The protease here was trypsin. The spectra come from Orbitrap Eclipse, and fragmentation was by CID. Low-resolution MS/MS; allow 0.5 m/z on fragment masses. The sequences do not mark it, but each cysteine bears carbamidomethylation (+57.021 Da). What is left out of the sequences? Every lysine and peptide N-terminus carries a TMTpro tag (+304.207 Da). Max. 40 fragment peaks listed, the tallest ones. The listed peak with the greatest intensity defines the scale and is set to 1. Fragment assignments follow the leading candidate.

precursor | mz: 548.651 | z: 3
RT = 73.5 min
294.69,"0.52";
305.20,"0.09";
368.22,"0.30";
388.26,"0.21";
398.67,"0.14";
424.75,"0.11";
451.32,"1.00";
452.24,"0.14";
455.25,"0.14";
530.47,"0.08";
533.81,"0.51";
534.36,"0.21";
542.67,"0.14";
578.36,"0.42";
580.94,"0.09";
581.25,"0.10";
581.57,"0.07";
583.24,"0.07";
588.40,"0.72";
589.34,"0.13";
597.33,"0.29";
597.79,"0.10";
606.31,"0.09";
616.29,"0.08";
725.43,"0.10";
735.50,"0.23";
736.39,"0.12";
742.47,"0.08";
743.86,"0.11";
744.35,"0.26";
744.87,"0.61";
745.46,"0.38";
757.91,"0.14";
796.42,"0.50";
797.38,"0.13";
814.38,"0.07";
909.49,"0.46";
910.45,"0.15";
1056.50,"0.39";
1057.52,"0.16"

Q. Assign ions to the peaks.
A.
| m/z | ion |
|---|---|
| 451.32 | y1 +K |
| 588.40 | y2 +H |
| 294.69 | y2(2+) |
| 735.50 | y3 +F |
| 368.22 | y3(2+) |
| 424.75 | y4(2+) +L |
| 533.81 | y6(2+) +FA |
| 578.36 | b3 +GTD |
| 725.43 | b4 +F |
| 796.42 | b5 +A |
| 398.67 | b5(2+) |
| 909.49 | b6 +L |
| 455.25 | b6(2+) |
| 1056.50 | b7 +F |
| 597.33 | b8(2+) +H |
| 542.67 | prec-H2O(3+) |
| 452.24 | y1+i |
| 589.34 | y2+i |
| 736.39 | y3+i |
| 797.38 | b5+i |
| 910.45 | b6+i |
| 1057.52 | b7+i |

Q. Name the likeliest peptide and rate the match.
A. GTDFALFHK
Probability: 99%
Also possible: none close

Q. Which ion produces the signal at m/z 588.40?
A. m/z 588.40 corresponds to y2, i.e. the last 2 residues (HK), charge 1+.

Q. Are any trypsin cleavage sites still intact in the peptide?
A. No missed sites.